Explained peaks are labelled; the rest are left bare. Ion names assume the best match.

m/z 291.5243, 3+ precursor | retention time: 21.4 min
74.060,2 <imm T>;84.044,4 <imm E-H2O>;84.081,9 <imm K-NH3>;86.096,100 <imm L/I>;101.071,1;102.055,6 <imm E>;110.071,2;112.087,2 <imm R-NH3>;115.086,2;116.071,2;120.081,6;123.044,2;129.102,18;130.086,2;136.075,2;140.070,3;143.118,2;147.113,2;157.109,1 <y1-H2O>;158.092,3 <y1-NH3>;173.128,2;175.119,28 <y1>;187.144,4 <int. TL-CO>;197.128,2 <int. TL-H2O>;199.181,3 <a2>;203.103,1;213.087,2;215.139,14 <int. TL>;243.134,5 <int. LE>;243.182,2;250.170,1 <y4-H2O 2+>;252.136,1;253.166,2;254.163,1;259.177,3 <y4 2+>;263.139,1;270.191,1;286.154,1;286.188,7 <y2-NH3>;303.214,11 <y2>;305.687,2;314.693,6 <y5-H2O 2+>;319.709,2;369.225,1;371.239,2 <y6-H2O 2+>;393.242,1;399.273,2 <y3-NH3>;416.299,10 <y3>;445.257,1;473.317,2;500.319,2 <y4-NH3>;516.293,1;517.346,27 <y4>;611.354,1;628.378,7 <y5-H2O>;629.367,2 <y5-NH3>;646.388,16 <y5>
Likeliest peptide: LLETLKR (prob. 0.99)
Molecular formula: C39H73N11O11 | Error: +2.3 ppm | Backbone bonds with an ion: 5 of 6 | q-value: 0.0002 | Protein: SWI2/SNF2 ISWI-like (AT hook) (TGME49_273870, S8F5C2) | Location: 841-847 | Order taken from the database: none

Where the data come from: Taxonomy: Toxoplasma gondii ME49. The sample: strain: ME49; extract: in-gel tryptic digest. The digestion used trypsin. Data were collected on Orbitrap Eclipse.